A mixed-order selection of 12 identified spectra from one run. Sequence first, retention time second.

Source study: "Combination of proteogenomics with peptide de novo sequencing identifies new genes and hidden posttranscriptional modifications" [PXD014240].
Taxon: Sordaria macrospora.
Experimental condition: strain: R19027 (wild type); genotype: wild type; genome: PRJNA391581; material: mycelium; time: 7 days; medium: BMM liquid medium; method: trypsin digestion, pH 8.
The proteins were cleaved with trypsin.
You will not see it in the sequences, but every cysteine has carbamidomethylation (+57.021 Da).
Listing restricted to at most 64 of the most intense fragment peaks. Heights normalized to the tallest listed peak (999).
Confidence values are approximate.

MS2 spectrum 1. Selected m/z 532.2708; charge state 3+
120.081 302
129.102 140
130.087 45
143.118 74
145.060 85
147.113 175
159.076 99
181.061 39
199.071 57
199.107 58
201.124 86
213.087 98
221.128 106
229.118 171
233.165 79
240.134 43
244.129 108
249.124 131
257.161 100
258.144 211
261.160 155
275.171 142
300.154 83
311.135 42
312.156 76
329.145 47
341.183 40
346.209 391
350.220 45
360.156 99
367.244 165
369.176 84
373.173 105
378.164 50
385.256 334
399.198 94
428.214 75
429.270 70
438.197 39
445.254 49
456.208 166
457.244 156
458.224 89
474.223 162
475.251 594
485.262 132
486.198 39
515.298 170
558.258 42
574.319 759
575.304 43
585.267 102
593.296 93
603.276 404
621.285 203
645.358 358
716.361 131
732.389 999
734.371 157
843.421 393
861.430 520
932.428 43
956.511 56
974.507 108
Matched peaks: 147.113 [y1], 275.171 [y2], 346.209 [y3], 475.251 [y4], 574.319 [y5], 645.358 [y6], 732.389 [y7], 861.430 [y8], 974.507 [y9], 145.060 [b2], 244.129 [b3], 373.173 [b4], 474.223 [b5], 621.285 [b6], 734.371 [b7], 129.102 [y1-H2O], 130.087 [y1-NH3], 257.161 [y2-H2O], 258.144 [y2-NH3], 457.244 [y4-H2O], 458.224 [y4-NH3], 843.421 [y8-H2O], 956.511 [y9-H2O], 456.208 [b5-H2O], 603.276 [b6-H2O], 716.361 [b7-H2O], 932.428 [b9-H2O], 593.296 [a6], 159.076 [int(SA)], 201.124 [int(VE-CO)], 221.128 [int(TF-CO)], 229.118 [int(VE)], 233.165 [int(FL-CO)], 249.124 [int(TF)], 261.160 [int(FL)], 300.154 [int(AVE)], 311.135 [int(EAQ-H2O)], 329.145 [int(EAQ)], 360.156 [int(ETF-H2O)], 378.164 [int(ETF)], 428.214 [int(VEAQ)], 120.081 [imm(F)]
Peptide: SGVETFLESAVEAQK (99%)
tR = 68.3 min

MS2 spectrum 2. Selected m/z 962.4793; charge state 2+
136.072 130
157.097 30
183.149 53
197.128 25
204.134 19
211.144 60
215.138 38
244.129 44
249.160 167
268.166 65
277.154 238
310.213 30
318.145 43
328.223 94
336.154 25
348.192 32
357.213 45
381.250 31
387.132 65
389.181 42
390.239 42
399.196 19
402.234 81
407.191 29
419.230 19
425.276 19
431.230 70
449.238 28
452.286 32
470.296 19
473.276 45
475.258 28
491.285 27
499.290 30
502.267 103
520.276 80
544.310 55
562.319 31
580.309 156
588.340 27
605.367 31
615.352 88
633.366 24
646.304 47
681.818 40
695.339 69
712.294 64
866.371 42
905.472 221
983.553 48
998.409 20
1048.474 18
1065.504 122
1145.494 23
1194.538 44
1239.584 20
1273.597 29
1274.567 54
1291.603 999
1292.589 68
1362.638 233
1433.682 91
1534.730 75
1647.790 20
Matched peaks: 580.309 [y5], 695.339 [y6], 905.472 [y8], 1065.504 [y9], 1194.538 [y10], 1291.603 [y11], 646.304 [y11^2+], 1362.638 [y12], 681.818 [y12^2+], 1433.682 [y13], 1534.730 [y14], 1647.790 [y15], 277.154 [b2], 390.239 [b3], 491.285 [b4], 562.319 [b5], 633.366 [b6], 1048.474 [y9-NH3], 1273.597 [y11-H2O], 1274.567 [y11-NH3], 473.276 [b4-H2O], 544.310 [b5-H2O], 615.352 [b6-H2O], 249.160 [a2], 605.367 [a6], 183.149 [int(PL-CO)], 197.128 [int(LT-H2O)], 211.144 [int(PL)], 215.138 [int(LT)], 244.129 [int(TAA)], 310.213 [int(LLT-H2O)], 328.223 [int(LLT)], 357.213 [int(LTAA)], 387.132 [int(PEC)], 712.294 [int(PECPLD)]
Peptide: YLLTAAPECPLDTANFK (99%)
tR = 68.1 min

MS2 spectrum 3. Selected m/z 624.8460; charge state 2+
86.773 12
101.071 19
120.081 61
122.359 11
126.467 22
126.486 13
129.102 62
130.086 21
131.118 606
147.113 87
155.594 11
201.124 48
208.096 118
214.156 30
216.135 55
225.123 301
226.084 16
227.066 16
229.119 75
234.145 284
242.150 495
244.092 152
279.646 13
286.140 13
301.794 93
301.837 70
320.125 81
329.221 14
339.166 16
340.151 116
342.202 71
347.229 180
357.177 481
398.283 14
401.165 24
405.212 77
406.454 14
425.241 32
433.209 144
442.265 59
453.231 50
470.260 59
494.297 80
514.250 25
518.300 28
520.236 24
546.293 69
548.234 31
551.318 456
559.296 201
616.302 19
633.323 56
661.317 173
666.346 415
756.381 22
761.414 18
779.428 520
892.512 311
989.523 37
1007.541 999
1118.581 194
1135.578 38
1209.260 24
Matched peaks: 147.113 [y1], 234.145 [y2], 347.229 [y3], 494.297 [y4], 551.318 [y5], 666.346 [y6], 779.428 [y7], 892.512 [y8], 1007.541 [y9], 242.150 [b2], 357.177 [b3], 470.260 [b4], 129.102 [y1-H2O], 130.086 [y1-NH3], 216.135 [y2-H2O], 329.221 [y3-H2O], 761.414 [y7-H2O], 989.523 [y9-H2O], 1118.581 [y10-NH3], 559.296 [y10-H2O^2+], 225.123 [b2-NH3], 339.166 [b3-H2O], 340.151 [b3-NH3], 453.231 [b4-NH3], 214.156 [a2], 442.265 [a4], 201.124 [int(IS)], 229.119 [int(DL)], 244.092 [int(QD)], 286.140 [int(LDG)], 320.125 [int(DGF)], 342.202 [int(DLL)], 405.212 [int(GFIS)], 433.209 [int(LDGF)], 101.071 [imm(Q)], 120.081 [imm(F)]
Peptide: LQDLLDGFISK (99%)
tR = 73.0 min

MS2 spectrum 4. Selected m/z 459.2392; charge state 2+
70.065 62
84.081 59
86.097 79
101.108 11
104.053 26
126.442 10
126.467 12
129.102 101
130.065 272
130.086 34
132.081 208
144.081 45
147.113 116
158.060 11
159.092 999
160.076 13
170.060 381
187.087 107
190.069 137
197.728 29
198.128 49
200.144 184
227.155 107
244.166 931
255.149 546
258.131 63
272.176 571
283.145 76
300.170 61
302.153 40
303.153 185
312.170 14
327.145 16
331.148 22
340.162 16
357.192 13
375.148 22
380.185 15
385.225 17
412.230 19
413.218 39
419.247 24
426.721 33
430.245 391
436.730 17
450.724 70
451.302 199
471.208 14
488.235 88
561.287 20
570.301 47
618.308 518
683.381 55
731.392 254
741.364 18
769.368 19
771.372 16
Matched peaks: 147.113 [y1], 244.166 [y2], 430.245 [y3], 561.287 [y4], 618.308 [y5], 731.392 [y6], 300.170 [b2], 357.192 [b3], 488.235 [b4], 771.372 [b6], 129.102 [y1-H2O], 130.086 [y1-NH3], 413.218 [y3-NH3], 272.176 [a2], 450.724 [parent-NH3^2+], 302.153 [int(LGM)], 375.148 [int(GMW)], 70.065 [imm(P)], 84.081 [imm(K-NH3)], 86.097 [imm(L/I)], 101.108 [imm(K)], 104.053 [imm(M)], 159.092 [imm(W)]
Peptide: WLGMWPK (99%)
tR = 58.4 min

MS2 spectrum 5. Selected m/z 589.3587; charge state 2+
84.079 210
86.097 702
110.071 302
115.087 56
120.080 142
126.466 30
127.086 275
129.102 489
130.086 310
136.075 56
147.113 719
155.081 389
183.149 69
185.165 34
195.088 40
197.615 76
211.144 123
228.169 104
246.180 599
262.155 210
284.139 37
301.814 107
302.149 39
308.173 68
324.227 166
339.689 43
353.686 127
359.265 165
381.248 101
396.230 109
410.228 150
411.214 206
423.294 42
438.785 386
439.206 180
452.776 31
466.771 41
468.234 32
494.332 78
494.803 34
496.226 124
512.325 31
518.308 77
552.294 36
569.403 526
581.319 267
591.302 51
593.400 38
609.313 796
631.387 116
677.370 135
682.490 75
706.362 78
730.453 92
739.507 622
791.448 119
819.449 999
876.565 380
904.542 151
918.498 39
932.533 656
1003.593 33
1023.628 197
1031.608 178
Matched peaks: 147.113 [y1], 246.180 [y2], 359.265 [y3], 569.403 [y5], 682.490 [y6], 739.507 [y7], 876.565 [y8], 438.785 [y8^2+], 1023.628 [y9], 512.325 [y9^2+], 155.081 [b2], 302.149 [b3], 439.206 [b4], 496.226 [b5], 609.313 [b6], 706.362 [b7], 353.686 [b7^2+], 819.449 [b8], 410.228 [b8^2+], 932.533 [b9], 466.771 [b9^2+], 1031.608 [b10], 129.102 [y1-H2O], 130.086 [y1-NH3], 228.169 [y2-H2O], 284.139 [b3-H2O], 591.302 [b6-H2O], 127.086 [a2], 411.214 [a4], 468.234 [a5], 581.319 [a6], 904.542 [a9], 183.149 [int(IP-CO)], 195.088 [int(HG)], 211.144 [int(IP)], 308.173 [int(HGI)], 324.227 [int(IPI)], 381.248 [int(GIPI)], 423.294 [int(PIIV)], 552.294 [int(PFHGI)], 86.097 [imm(L/I)], 110.071 [imm(H)], 120.080 [imm(F)]
Peptide: GPFHGIPIIVK (99%)
tR = 51.7 min

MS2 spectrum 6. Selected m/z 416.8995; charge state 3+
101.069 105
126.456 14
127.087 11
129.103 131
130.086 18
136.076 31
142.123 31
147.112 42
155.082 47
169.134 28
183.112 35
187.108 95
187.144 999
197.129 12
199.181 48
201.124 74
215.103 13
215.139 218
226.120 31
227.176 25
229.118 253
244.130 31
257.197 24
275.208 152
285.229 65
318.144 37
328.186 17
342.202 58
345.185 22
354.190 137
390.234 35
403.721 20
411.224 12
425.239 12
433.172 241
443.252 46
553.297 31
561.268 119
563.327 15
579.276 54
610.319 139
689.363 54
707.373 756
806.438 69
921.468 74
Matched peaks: 147.112 [y1], 275.208 [y2], 390.234 [y3], 553.297 [y4], 610.319 [y5], 707.373 [y6], 354.190 [y6^2+], 806.438 [y7], 403.721 [y7^2+], 921.468 [y8], 215.139 [b2], 443.252 [b4], 129.103 [y1-H2O], 130.086 [y1-NH3], 257.197 [y2-H2O], 187.108 [y3-NH3^2+], 689.363 [y6-H2O], 345.185 [y6-H2O^2+], 197.129 [b2-H2O], 425.239 [b4-H2O], 187.144 [a2], 411.224 [parent-NH3^3+], 127.087 [int(PG-CO)], 155.082 [int(PG)], 199.181 [int(LL-CO)], 201.124 [int(LD-CO)], 215.103 [int(DV)], 227.176 [int(LL)], 229.118 [int(LD)], 244.130 [int(DK)], 318.144 [int(PGY)], 328.186 [int(LDV)], 342.202 [int(LLD)], 433.172 [int(PGYD)], 561.268 [int(PGYDK)], 136.076 [imm(Y)]
Peptide: TLLDVPGYDKK (99%)
tR = 36.5 min

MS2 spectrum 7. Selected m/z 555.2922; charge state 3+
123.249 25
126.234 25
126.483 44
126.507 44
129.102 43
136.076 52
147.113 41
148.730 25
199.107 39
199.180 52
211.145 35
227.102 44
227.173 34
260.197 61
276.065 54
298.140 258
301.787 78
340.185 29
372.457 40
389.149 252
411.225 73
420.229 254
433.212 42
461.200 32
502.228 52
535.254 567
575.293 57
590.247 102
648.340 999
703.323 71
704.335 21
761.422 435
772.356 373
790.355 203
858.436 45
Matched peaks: 147.113 [y1], 260.197 [y2], 420.229 [y3], 535.254 [y4], 648.340 [y5], 761.422 [y6], 211.145 [b2], 340.185 [b3], 411.225 [b4], 703.323 [b6], 790.355 [b7], 129.102 [y1-H2O], 772.356 [b7-H2O], 199.107 [int(PE-CO)], 199.180 [int(LI-CO)], 227.102 [int(PE)], 227.173 [int(LI)], 276.065 [int(DC)], 298.140 [int(PEA)], 389.149 [int(LDC)], 461.200 [int(PEAY)], 590.247 [int(PEAYE)], 136.076 [imm(Y)]
Peptide: IPEAYESLILDCLK (99%)
tR = 82.3 min

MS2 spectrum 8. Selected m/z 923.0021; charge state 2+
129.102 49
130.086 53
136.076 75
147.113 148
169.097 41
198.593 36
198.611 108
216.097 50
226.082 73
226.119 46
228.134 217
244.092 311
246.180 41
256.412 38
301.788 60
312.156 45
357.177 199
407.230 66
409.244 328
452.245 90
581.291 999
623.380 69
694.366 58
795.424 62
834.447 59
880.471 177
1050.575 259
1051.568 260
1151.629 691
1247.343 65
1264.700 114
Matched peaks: 147.113 [y1], 246.180 [y2], 409.244 [y3], 623.380 [y5], 880.471 [y7], 1050.575 [y9], 1151.629 [y10], 1264.700 [y11], 452.245 [b4], 581.291 [b5], 694.366 [b6], 795.424 [b7], 129.102 [y1-H2O], 130.086 [y1-NH3], 834.447 [b8-H2O], 216.097 [int(NE-CO)], 226.082 [int(NE-H2O)], 228.134 [int(LN)], 244.092 [int(NE)], 357.177 [int(LNE)], 136.076 [imm(Y)]
Peptide: [Gln->pyro-Glu]-QILNEITGLEQTIYVK (99%)
tR = 109.6 min

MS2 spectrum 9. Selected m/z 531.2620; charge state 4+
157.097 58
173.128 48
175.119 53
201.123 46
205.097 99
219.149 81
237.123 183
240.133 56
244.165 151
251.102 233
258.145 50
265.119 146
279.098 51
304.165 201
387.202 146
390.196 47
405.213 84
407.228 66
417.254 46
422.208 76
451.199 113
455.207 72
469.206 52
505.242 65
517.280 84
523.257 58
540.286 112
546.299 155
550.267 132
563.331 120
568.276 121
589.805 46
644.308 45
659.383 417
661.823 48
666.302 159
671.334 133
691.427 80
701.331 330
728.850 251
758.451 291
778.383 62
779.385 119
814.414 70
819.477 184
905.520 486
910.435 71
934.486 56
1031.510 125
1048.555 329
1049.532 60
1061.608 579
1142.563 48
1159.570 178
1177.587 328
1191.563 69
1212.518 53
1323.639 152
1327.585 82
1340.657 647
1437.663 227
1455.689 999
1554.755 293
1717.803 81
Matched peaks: 244.165 [y2], 407.228 [y3], 563.331 [y4], 691.427 [y5], 819.477 [y6], 1048.555 [y8], 1177.587 [y9], 1340.657 [y10], 1455.689 [y11], 1554.755 [y12], 1717.803 [y13], 205.097 [b2], 304.165 [b3], 405.213 [b4], 568.276 [b5], 546.299 [y4-NH3], 1159.570 [y9-H2O], 1323.639 [y10-NH3], 661.823 [y10-H2O^2+], 1437.663 [y11-H2O], 387.202 [b4-H2O], 550.267 [b5-H2O], 157.097 [int(GV)], 173.128 [int(VT-CO)], 201.123 [int(VT)], 237.123 [int(TY-CO)], 240.133 [int(GVT-H2O)], 251.102 [int(DY-CO)], 258.145 [int(GVT)], 265.119 [int(TY)], 279.098 [int(DY)]
Peptide: FGVTYVDYENDQKRYPK (99%)
tR = 34.9 min

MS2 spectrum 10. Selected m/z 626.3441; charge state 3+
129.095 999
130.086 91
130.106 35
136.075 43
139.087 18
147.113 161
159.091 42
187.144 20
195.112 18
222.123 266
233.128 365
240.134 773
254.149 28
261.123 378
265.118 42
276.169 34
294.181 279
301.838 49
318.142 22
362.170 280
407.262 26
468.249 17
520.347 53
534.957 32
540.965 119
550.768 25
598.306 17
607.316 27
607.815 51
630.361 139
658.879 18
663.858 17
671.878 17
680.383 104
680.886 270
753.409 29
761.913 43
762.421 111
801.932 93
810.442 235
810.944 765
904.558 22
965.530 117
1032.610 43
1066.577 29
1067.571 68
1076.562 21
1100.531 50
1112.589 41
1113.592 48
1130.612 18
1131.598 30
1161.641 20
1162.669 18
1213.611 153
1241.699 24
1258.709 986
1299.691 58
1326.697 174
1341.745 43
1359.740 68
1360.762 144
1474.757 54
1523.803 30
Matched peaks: 147.113 [y1], 294.181 [y2], 407.262 [y3], 520.347 [y4], 904.558 [y7], 1032.610 [y8], 1161.641 [y9], 1258.709 [y10], 1359.740 [y11], 680.383 [y11^2+], 761.913 [y12^2+], 810.442 [y13^2+], 130.086 [y1-NH3], 276.169 [y2-H2O], 1241.699 [y10-NH3], 1341.745 [y11-H2O], 671.878 [y11-NH3^2+], 753.409 [y12-NH3^2+], 801.932 [y13-NH3^2+], 240.134 [b2-H2O], 362.170 [int(PYT)], 136.075 [imm(Y)]
Peptide: EKPYTPEQIRDLIFK (99%)
tR = 59.0 min

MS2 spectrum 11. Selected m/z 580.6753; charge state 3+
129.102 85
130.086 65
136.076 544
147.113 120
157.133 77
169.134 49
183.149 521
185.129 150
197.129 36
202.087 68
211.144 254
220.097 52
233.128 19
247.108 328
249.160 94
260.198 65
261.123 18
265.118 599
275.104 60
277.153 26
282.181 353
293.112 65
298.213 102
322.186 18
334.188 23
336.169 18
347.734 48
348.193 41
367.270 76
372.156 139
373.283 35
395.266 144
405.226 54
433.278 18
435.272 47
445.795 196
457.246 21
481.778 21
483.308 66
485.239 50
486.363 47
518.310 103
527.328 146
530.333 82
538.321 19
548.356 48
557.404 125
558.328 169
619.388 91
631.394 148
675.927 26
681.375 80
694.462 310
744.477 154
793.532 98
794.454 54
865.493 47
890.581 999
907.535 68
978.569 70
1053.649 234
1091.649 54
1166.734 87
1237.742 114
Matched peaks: 147.113 [y1], 260.198 [y2], 373.283 [y3], 486.363 [y4], 557.404 [y5], 694.462 [y6], 347.734 [y6^2+], 793.532 [y7], 890.581 [y8], 445.795 [y8^2+], 1053.649 [y9], 527.328 [y9^2+], 1166.734 [y10], 619.388 [y11^2+], 675.927 [y12^2+], 483.308 [y13^3+], 293.112 [b2], 129.102 [y1-H2O], 130.086 [y1-NH3], 275.104 [b2-H2O], 372.156 [b3-H2O], 485.239 [b4-H2O], 265.118 [a2], 157.133 [int(LA-CO)], 169.134 [int(PV-CO)], 183.149 [int(PL-CO)], 185.129 [int(LA)], 197.129 [int(PV)], 211.144 [int(PL)], 233.128 [int(YP-CO)], 249.160 [int(LY-CO)], 261.123 [int(YP)], 277.153 [int(LY)], 282.181 [int(PLA)], 298.213 [int(LAL)], 322.186 [int(HAL)], 334.188 [int(PVH)], 348.193 [int(ALY)], 395.266 [int(PLAL)], 405.226 [int(PVHA)], 435.272 [int(HALL)], 518.310 [int(PVHAL)], 558.328 [int(PLALY)], 631.394 [int(PVHALL)], 136.076 [imm(Y)]
Peptide: EYPLALYPVHALLLK (99%)
tR = 80.9 min

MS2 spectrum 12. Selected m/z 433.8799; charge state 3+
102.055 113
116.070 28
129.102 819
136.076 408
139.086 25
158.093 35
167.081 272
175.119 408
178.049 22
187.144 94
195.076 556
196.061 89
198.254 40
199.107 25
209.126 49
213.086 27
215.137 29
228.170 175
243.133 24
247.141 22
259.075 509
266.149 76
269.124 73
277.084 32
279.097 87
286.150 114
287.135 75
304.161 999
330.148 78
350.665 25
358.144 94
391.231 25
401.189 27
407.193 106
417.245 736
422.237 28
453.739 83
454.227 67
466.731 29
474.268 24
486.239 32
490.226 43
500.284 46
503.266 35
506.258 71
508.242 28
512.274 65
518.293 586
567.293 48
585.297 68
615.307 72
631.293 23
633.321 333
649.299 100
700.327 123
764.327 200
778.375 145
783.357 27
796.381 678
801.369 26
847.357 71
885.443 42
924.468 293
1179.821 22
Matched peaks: 175.119 [y1], 304.161 [y2], 417.245 [y3], 209.126 [y3^2+], 518.293 [y4], 633.321 [y5], 796.381 [y6], 924.468 [y7], 512.274 [y8^2+], 277.084 [b2], 158.093 [y1-NH3], 286.150 [y2-H2O], 287.135 [y2-NH3], 500.284 [y4-H2O], 615.307 [y5-H2O], 778.375 [y6-H2O], 453.739 [y7-H2O^2+], 454.227 [y7-NH3^2+], 503.266 [y8-H2O^2+], 213.086 [b2-CH4SO], 259.075 [b2-H2O], 358.144 [b3-H2O], 486.239 [b4-H2O], 649.299 [b5-H2O], 764.327 [b6-H2O], 490.226 [b8-NH3^2+], 102.055 [a1], 187.144 [int(TI-CO)], 215.137 [int(TI)], 228.170 [int(VK)], 243.133 [int(IE)], 279.097 [int(YD)], 391.231 [int(VKY)], 407.193 [int(KYD)], 506.258 [int(VKYD)], 508.242 [int(KYDT)], 136.076 [imm(Y)]
Peptide: EM[Oxidation]VKYDTIER (99%)
tR = 16.2 min